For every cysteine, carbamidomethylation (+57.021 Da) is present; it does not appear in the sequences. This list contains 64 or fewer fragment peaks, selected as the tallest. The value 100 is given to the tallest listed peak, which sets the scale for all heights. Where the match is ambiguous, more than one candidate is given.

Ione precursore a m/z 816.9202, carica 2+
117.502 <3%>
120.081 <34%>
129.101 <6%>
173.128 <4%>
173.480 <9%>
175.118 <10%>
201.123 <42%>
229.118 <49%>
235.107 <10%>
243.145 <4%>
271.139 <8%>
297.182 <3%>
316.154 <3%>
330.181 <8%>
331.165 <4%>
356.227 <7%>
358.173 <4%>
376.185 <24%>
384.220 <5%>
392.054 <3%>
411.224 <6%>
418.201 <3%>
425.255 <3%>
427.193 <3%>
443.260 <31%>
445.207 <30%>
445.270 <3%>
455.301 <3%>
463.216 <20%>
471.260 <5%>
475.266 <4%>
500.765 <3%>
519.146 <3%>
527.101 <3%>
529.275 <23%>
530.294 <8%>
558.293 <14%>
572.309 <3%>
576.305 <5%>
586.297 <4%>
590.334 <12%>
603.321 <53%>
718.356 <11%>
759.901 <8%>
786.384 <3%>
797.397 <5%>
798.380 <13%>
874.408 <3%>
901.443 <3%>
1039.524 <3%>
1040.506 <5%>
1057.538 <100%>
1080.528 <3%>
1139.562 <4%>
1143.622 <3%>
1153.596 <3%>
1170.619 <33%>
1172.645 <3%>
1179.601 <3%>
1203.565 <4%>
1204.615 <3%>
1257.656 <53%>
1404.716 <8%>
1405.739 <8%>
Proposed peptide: DLFSLK[+114.0429]PDQSNVR (very high)
PTMs: a diglycine remnant of ubiquitin on K6; Elemental formula: C70H113N21O24; Error: -0.5 ppm; Matched intensity: 80%; Protein: Solute carrier family 12 member 7 (Slc12a7, Q9WVL3); Residues: 1003-1015; Order not fixed by the main ion series: D1-L2, K6-P7, S10-V12
Assignments:
- imm(F), 120.081
- y1, 175.118
- a2, 201.123
- b2, 229.118
- internal-FS, 235.107
- internal-LK[+114.0429], 356.227
- b3-H2O, 358.173
- b3, 376.185
- internal-SLK[+114.0429], 443.260
- b4-H2O, 445.207
- b4, 463.216
- y4, 475.266
- y8^2+, 529.275
- b5-H2O, 558.293
- b5, 576.305
- y5-NH3, 586.297
- internal-FSLK[+114.0429], 590.334
- y5, 603.321
- y6, 718.356
- y7-H2O, 797.397
- y7-NH3, 798.380
- y8-H2O, 1039.524
- y8-NH3, 1040.506
- y8, 1057.538
- y9-NH3, 1153.596
- y9, 1170.619
- y10, 1257.656
- y11, 1404.716

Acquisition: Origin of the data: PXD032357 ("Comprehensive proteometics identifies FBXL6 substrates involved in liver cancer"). The sample originates from Mus musculus. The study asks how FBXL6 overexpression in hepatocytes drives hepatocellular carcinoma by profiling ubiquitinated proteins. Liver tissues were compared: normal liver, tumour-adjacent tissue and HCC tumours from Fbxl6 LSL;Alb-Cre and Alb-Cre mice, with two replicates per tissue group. Sample conditions: material: liver tissue; health: hepatocellular carcinoma. The peptides come from proteins digested with trypsin. Instrument used: Orbitrap Fusion. Fragmentation used: HCD.